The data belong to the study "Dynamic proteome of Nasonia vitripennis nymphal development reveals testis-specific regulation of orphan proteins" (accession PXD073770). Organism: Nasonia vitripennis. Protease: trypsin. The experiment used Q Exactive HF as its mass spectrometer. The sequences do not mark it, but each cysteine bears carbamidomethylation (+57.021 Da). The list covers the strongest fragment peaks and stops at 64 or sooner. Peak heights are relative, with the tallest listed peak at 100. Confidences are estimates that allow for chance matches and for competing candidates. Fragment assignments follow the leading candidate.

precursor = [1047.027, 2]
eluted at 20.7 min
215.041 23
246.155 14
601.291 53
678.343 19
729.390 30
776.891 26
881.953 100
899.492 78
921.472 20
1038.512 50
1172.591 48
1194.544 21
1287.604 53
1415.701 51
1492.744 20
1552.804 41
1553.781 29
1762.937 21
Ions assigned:
- 881.953: y16^2
- 899.492: y8
- 1287.604: y12
- 601.291: y5
- 1415.701: y13
- 1038.512: precursor-NH3^2
- 1172.591: y11
- 729.390: y6
- 776.891: y14^2
- 1194.544: b11
- 1762.937: y16
- 1492.744: b14
- 921.472: b8
- 678.343: b6
- 246.155: y2
Proposed sequence: AMQPIHKDASDAVKPEEAR
Certainty: 0.99
Theoretical neutral mass: 2092.0371 Da; Explained intensity: 87%; Bonds covered: 9 of 18; Organism: Nasonia vitripennis